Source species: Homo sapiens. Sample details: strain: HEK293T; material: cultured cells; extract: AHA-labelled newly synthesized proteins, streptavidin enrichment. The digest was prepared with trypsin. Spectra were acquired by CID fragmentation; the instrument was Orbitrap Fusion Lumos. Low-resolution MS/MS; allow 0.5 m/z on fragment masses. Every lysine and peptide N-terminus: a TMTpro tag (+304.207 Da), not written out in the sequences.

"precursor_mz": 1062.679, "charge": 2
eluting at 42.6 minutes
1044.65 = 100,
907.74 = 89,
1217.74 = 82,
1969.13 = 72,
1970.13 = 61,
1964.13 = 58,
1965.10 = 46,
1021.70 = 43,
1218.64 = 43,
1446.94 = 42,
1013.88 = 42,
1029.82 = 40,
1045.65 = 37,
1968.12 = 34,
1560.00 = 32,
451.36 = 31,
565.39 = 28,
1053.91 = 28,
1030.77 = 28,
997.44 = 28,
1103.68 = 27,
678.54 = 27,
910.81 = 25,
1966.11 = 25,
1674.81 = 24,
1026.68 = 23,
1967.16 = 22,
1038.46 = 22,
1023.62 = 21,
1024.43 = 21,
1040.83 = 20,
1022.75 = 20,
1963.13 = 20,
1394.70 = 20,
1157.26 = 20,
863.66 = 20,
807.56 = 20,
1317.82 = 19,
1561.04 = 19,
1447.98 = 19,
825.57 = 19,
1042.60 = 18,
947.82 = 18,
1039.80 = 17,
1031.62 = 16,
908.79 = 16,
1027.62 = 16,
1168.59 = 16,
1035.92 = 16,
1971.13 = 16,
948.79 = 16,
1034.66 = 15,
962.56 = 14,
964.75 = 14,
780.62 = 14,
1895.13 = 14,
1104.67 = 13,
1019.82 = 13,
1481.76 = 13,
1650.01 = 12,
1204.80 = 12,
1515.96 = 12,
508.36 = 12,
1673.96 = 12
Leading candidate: GIKPVTLELGGK (almost certain)
Mods: only the fixed ones | Formula: C79[13C]21H173N17[15N]6O25 | Matched intensity: 38% | From protein: 4-trimethylaminobutyraldehyde dehydrogenase (ALDH9A1, P49189) | Residues: 247-258 | Observed mass: 2123.343 Da
Interpreted peaks:
ion	m/z
y(1)	451.36
y(2)	508.36
y(3)	565.39
y(4)	678.54
b(9)(2+)	780.62
y(5)	807.56
y(10)(2+)	825.57
b(3)	907.74
b(3) isotope	908.79
y(7)	1021.70
y(7) isotope	1022.75
prec-H2O(2+)	1053.91
b(5) or y(8)-NH3	1103.68
b(6)	1204.80
y(9)	1217.74
y(9) isotope	1218.64
b(7)	1317.82
b(8)	1446.94
b(8) isotope	1447.98
b(9)	1560.00
b(9) isotope	1561.04
y(10)	1650.01
b(11)	1673.96